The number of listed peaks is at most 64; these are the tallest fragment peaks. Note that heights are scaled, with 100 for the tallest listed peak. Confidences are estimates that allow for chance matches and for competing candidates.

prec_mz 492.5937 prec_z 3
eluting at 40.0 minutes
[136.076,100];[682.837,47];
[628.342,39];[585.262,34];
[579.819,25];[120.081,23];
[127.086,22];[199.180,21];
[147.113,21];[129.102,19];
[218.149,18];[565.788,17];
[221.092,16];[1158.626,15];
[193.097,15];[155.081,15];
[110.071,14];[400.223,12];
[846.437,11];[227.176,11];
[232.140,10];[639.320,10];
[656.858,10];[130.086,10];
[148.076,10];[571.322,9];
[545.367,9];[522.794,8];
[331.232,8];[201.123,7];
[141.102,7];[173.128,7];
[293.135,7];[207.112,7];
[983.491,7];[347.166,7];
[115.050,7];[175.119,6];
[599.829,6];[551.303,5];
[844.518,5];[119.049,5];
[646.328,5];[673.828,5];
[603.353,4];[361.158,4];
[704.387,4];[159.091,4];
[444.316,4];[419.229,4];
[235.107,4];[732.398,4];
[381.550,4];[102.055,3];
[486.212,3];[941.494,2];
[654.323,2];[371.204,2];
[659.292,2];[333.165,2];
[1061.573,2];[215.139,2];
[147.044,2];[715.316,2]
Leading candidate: YGPPGC(cam)GK(gg)TLLAK
How sure: fairly confident, 90%
Alternative assignments: YGPPGC(cam)GK(gg)TLIAK (doubtful, 10%)
Leucine and isoleucine cannot be told apart here.
Formula: C65H106N18O19S
Monoisotopic mass: 1474.7602 Da
Residues whose order the peaks leave open: G5-C6, G7-K8
Peak assignments under the best match: internal-GP-CO (127.086) | y1-H2O (129.102) | y1-NH3 (130.086) | immonium Y (136.076) | y1 (147.113) | internal-GP (155.081) | a2 (193.097) | internal-LL-CO (199.180) | y2-NH3 (201.123) | internal-TL (215.139) | y2 (218.149) | b2 (221.092) | internal-LL (227.176) | y3 (331.232) | y11+++ (419.229) | y4 (444.316) | y5 (545.367) | y10++ (579.819) | y11++ (628.342) | y12++ (656.858) | internal-PGC(cam)GK(gg)T (715.316) | y7 (844.518) | y9 (1061.573) | y10 (1158.626)

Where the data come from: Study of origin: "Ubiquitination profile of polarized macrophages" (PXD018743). The analysed material came from Mus musculus. The study profiles protein ubiquitination in mouse macrophages polarized by different stimuli. Macrophages treated with PBS (control), LPS (pro-inflammatory) or IL-4 (alternative stimulation) were subjected to ubiquitin-remnant (K-ε-GG) peptide enrichment and label-free LC-MS/MS, one run per condition. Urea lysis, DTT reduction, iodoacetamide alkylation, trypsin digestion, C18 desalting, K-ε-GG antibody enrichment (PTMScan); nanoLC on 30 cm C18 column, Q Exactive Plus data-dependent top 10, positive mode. Sample details: material: macrophages; treatment: vehicle (PBS); extract: K-ε-GG ubiquitin remnant peptide enrichment. The protease here was trypsin. Fragmentation by HCD.